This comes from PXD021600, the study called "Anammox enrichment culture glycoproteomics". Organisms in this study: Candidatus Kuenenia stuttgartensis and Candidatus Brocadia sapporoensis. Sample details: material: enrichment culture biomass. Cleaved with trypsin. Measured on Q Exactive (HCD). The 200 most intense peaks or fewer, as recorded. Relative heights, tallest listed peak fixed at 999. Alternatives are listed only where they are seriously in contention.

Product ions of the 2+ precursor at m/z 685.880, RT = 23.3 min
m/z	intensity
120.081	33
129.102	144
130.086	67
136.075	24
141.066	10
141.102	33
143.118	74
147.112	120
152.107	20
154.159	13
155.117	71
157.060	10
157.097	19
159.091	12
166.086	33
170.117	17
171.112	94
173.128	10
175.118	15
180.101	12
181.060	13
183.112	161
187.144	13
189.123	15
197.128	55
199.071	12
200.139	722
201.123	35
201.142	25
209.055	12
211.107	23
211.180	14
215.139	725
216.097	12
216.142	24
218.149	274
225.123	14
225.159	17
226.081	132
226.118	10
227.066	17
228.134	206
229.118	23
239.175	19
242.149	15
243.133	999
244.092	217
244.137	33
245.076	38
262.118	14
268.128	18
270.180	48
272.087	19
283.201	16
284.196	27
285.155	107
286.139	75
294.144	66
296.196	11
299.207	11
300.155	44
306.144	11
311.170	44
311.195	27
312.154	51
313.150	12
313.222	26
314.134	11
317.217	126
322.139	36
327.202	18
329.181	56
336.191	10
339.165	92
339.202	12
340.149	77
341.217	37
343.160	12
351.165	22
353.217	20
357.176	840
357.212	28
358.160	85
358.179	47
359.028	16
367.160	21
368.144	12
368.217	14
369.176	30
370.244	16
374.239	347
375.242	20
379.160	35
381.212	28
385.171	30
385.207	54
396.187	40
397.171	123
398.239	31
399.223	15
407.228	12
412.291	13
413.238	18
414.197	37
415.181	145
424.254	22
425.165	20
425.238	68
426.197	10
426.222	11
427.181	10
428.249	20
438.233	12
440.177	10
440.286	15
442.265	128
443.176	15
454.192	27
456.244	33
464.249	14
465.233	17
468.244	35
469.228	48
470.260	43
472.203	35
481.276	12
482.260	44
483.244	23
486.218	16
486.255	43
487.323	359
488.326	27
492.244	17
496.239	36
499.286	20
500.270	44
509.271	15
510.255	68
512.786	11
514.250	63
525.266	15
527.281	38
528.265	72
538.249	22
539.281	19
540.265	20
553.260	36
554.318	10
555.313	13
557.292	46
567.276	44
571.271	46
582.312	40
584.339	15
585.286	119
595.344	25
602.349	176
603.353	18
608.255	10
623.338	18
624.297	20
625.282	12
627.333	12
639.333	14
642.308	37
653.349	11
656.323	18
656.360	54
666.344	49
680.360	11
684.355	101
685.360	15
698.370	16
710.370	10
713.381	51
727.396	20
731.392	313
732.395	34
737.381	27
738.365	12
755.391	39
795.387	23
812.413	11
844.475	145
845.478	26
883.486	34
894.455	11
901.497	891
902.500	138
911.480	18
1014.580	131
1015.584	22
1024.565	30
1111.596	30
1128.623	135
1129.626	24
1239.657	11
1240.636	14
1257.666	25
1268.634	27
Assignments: 147.112: y1 +K, 218.149: y2 +A, 317.217: y3 +V, 374.239: y4 +G, 487.323: y5 +L, 602.349: y6 +D, 731.392: y7 +E, 844.475: y8 +I, 901.497: y9 +G, 1014.580: y10 +I, 1128.623: y11 +N, 1257.666: y12 +E, 243.133: b2 +LE, 357.176: b3 +N, 470.260: b4 +I, 527.281: b5 +G, 129.102: y1-H2O, 130.086: y1-NH3, 200.139: y2-H2O, 201.123: y2-NH3, 299.207: y3-H2O, 357.212: y4-NH3, 584.339: y6-H2O, 713.381: y7-H2O, 883.486: y9-H2O, 1111.596: y11-NH3, 1239.657: y12-H2O, 1240.636: y12-NH3, 225.123: b2-H2O, 339.165: b3-H2O, 340.149: b3-NH3, 509.271: b5-H2O, 510.255: b5-NH3, 623.338: b6-NH3, 215.139: a2, 329.181: a3, 442.265: a4, 499.286: a5, 143.118: internal IG-CO, 157.097: internal GV, 171.112: internal IG, 216.097: internal EN-CO, 226.081: internal EN-H2O, 227.066: internal ED-H2O, 228.134: internal NI, 229.118: internal DL, 244.092: internal EN, 245.076: internal ED, 270.180: internal LGV, 284.196: internal IGI, 285.155: internal NIG, 286.139: internal DLG, 300.155: internal GIE, 341.217: internal LGVA, 358.160: internal IED, 385.207: internal DLGV, 398.239: internal NIGI, 413.238: internal IGIE, 414.197: internal ENIG, 415.181: internal GIED, 201.142: y2-H2O iso1, 216.142: a2 iso1, 244.137: b2 iso1, 358.179: b3 iso1, 375.242: y4 iso1, 488.326: y5 iso1, 603.353: y6 iso1, 732.395: y7 iso1, 845.478: y8 iso1, 902.500: y9 iso1, 1015.584: y10 iso1, 1129.626: y11 iso1
ID: LENIGIEDLGVAK 0.99
PTMs: none
Chemical formula: C60H103N15O21
Monoisotopic mass: 1369.7453 Da
Share of listed intensity explained: 73%
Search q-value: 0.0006
Protein match: Chaperonin GroEL (groEL, Q1PY41)
Position in protein: 309-321
Species: Kuenenia stuttgartiensis
Precursor neutral mass: 1369.745 Da
Residues the ladder does not order: none